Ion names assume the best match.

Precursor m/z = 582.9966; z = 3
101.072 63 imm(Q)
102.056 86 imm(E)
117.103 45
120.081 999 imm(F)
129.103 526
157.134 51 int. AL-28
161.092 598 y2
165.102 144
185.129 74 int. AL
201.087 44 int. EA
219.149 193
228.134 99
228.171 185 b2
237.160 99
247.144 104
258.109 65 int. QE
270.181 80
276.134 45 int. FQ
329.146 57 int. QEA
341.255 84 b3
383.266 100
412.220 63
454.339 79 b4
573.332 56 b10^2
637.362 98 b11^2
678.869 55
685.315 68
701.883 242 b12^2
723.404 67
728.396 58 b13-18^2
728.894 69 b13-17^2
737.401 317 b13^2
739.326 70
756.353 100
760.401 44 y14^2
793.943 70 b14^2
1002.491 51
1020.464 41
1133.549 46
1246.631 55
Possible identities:
* VKLIESKEAFQEALAA, very strong, 99%
Mods: none
Chemical formula: C79H131N19O25
Monoisotopic mass: 1745.9564 Da
Mass error: +6.6 ppm
Intensity explained: 63%
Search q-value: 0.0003
Taxon: Mus musculus

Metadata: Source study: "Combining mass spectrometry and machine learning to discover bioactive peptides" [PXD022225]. The sample under study is from Mus musculus. Conditions of this sample: material: brain; strain: C57BL/KS; genotype: Lepr db/+; health: lean control; time: age 15 weeks. Note that the peptides were measured with no protease digestion. Method used for fragmentation: HCD.